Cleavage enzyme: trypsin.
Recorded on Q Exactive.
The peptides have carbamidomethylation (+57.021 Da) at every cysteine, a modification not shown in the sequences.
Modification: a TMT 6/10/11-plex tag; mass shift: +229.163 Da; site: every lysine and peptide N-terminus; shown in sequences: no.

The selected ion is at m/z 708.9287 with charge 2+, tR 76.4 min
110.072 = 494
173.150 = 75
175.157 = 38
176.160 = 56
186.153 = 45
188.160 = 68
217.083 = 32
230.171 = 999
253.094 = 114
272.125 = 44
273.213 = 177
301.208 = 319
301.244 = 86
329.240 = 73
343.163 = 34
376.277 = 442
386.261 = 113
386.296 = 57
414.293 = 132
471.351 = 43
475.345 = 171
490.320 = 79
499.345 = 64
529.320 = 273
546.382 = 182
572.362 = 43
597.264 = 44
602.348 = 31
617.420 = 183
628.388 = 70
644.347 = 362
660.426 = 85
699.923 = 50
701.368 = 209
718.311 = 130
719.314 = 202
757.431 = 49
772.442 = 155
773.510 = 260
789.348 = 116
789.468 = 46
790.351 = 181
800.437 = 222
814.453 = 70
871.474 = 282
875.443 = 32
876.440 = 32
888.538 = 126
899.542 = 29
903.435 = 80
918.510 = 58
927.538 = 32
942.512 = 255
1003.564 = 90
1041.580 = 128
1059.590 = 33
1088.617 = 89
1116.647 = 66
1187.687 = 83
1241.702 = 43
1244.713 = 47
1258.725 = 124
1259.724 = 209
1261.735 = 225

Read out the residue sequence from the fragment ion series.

The precursor's neutral mass is 1415.843 Da, given m/z 708.9287 and charge 2+.

With water plus a proton (19.018) as the starting point, the y ladder from the C-terminus reads:
y1 376.277: +357.259 = K(+229.16)
y2 475.345: +99.068 = V
y3 546.382: +71.037 = A
y4 617.420: +71.038 = A
y? 773.510: +156.090 = possibly R, or G + V (order not shown)
y? 888.538: +115.028 = D
y? 1003.564: +115.026 = D
y? 1116.647: +113.083 = L/I
Difference between MH+ and the last y ion: 300.20 = A with the terminal +229.16

The b series is read from the N-terminus and starts from a proton (1.007):
b1 301.208: +300.201 = A with the terminal +229.16
b2 414.293: +113.085 = L/I
b3 529.320: +115.027 = D
b4 644.347: +115.027 = D
b5 701.368: +57.021 = G
b6 800.437: +99.069 = V
b7 871.474: +71.037 = A
b8 942.512: +71.038 = A
b9 1041.580: +99.068 = V
MH+ - H2O - last b ion: 357.26 = K(+229.16)

AIDDGVAAVK is the matched peptide, and its calculated mass is 1415.839 Da. The ladders do not distinguish L from I.

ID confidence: near certain
Annotation: [(230.171, "cleaved tag"), (272.125, "internal DGV"), (273.213, "a1"), (301.208, "b1"), (343.163, "internal DGVA"), (376.277, "y1"), (386.296, "a2"), (414.293, "b2"), (475.345, "y2"), (529.320, "b3"), (546.382, "y3"), (617.420, "y4"), (644.347, "b4"), (699.923, "prec-H2O++"), (701.368, "b5"), (772.442, "a6"), (773.510, "y6"), (800.437, "b6"), (871.474, "b7"), (888.538, "y7"), (942.512, "b8"), (1003.564, "y8"), (1041.580, "b9"), (1116.647, "y9")]